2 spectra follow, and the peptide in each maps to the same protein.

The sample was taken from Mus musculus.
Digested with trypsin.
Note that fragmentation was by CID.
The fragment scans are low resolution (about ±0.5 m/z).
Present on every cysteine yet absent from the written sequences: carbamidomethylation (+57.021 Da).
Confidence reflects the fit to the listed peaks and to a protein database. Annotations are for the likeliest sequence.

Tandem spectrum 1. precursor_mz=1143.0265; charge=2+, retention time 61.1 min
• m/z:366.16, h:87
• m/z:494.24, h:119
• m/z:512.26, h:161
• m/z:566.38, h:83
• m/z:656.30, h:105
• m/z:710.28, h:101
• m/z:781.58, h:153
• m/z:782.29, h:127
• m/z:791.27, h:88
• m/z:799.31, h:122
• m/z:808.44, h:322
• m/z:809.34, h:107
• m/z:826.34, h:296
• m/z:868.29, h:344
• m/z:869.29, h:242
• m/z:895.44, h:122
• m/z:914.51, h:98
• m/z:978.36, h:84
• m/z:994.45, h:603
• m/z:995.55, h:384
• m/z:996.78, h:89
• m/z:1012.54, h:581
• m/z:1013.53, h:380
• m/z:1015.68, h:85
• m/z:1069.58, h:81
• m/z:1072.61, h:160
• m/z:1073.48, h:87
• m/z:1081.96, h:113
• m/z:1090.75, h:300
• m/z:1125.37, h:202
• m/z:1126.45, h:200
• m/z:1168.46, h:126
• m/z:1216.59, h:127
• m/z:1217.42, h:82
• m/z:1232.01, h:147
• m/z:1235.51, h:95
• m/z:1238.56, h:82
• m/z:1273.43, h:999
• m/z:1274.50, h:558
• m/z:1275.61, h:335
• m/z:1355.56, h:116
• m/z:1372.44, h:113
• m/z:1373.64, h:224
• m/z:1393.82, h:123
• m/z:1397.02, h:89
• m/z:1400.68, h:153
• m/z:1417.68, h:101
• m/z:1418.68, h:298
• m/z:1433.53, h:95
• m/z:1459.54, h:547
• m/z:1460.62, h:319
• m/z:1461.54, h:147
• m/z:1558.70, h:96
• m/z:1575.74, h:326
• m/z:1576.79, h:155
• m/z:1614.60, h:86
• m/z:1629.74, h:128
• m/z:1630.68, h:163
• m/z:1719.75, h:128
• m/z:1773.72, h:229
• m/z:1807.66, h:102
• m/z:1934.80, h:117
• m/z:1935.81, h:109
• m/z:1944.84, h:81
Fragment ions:
m/z 710.28: y(8)
m/z 868.29: y(10) +SA
m/z 1216.59: y(14)
m/z 1273.43: y(15) +G
m/z 1372.44: y(16) +V
m/z 1459.54: y(17) +S
m/z 1629.74: y(19) +GL
m/z 1773.72: y(21) +GS
m/z 512.26: b(7)
m/z 656.30: b(9) +GS
m/z 826.34: b(11) +GL
m/z 1012.54: b(13) +SV
m/z 1069.58: b(14) +G
m/z 1417.68: b(18)
m/z 1575.74: b(20) +SA
m/z 1719.75: b(22) +GS
m/z 1934.80: b(24) +SQ
m/z 1355.56: y(16)-17
m/z 494.24: b(7)-18
m/z 808.44: b(11)-18
m/z 895.44: b(12)-18
m/z 994.45: b(13)-18
m/z 809.34: b(11)-18 iso1
m/z 869.29: y(10) iso1
m/z 995.55: b(13)-18 iso1
m/z 1013.53: b(13) iso1
m/z 1217.42: y(14) iso1
m/z 1274.50: y(15) iso1
m/z 1460.62: y(17) iso1
m/z 1576.79: b(20) iso1
m/z 1935.81: b(24) iso1
Shortlist:
#1 GGGGLGLGSGLSVGGSGFSAGSSQGGMS [secure]

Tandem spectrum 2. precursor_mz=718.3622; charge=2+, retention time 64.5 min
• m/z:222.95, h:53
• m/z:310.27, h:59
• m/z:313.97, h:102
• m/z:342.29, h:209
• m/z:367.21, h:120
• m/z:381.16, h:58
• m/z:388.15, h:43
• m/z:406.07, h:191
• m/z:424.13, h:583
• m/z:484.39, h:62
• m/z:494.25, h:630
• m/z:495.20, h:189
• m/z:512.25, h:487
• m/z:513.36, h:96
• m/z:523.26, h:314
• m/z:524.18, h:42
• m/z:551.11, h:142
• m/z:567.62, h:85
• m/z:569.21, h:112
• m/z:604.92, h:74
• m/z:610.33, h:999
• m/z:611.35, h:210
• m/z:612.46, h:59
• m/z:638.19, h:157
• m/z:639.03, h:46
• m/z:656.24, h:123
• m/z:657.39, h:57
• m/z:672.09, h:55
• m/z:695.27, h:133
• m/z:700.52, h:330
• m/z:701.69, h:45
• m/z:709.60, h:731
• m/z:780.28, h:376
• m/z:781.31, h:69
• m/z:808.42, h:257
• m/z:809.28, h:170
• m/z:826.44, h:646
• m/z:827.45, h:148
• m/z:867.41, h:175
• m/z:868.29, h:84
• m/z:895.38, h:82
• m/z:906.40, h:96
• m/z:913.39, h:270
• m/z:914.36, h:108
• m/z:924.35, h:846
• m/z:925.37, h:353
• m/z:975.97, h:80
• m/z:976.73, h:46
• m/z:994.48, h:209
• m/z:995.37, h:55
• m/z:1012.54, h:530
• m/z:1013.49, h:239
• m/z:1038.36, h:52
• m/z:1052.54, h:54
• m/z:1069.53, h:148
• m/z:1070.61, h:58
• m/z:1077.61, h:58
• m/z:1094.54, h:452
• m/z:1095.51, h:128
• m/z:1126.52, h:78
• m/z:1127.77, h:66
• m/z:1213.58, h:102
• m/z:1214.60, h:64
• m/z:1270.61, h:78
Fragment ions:
m/z 310.27: y(3) +SGF
m/z 367.21: y(4) +G
m/z 424.13: y(5) +G
m/z 523.26: y(6) +V
m/z 610.33: y(7) +S
m/z 780.28: y(9) +GL
m/z 867.41: y(10) +S
m/z 924.35: y(11) +G
m/z 1094.54: y(13) +GL
m/z 342.29: b(5)
m/z 512.25: b(7) +GL
m/z 569.21: b(8) +G
m/z 656.24: b(9) +S
m/z 826.44: b(11) +GL
m/z 913.39: b(12) +S
m/z 1012.54: b(13) +V
m/z 1069.53: b(14) +G
m/z 1126.52: b(15) +G
m/z 1213.58: b(16) +S
m/z 1270.61: b(17) +G
m/z 406.07: y(5)-18
m/z 906.40: y(11)-18
m/z 381.16: b(6)-18
m/z 494.25: b(7)-18
m/z 695.27: b(10)-18
m/z 808.42: b(11)-18
m/z 895.38: b(12)-18
m/z 994.48: b(13)-18
m/z 1052.54: b(14)-17
m/z 484.39: a(7)
m/z 709.60: p-18^2+
m/z 495.20: b(7)-18 iso1
m/z 513.36: b(7) iso1
m/z 524.18: y(6) iso1
m/z 611.35: y(7) iso1
m/z 657.39: b(9) iso1
m/z 781.31: y(9) iso1
m/z 809.28: b(11)-18 iso1
m/z 827.45: b(11) iso1
m/z 868.29: y(10) iso1
m/z 914.36: b(12) iso1
m/z 925.37: y(11) iso1
m/z 995.37: b(13)-18 iso1
m/z 1013.49: b(13) iso1
m/z 1070.61: b(14) iso1
m/z 1095.51: y(13) iso1
m/z 1214.60: b(16) iso1
Shortlist:
#1 GGGGLGLGSGLSVGGSGF [secure]

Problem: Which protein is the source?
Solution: Keratin, type II cytoskeletal 5 (Krt5, Q922U2).

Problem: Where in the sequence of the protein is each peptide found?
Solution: GGGGLGLGSGLSVGGSGF (527-544), GGGGLGLGSGLSVGGSGFSAGSSQGGMS (527-554).

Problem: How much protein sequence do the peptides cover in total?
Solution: They cover 5% of the protein, 28 of its 580 residues.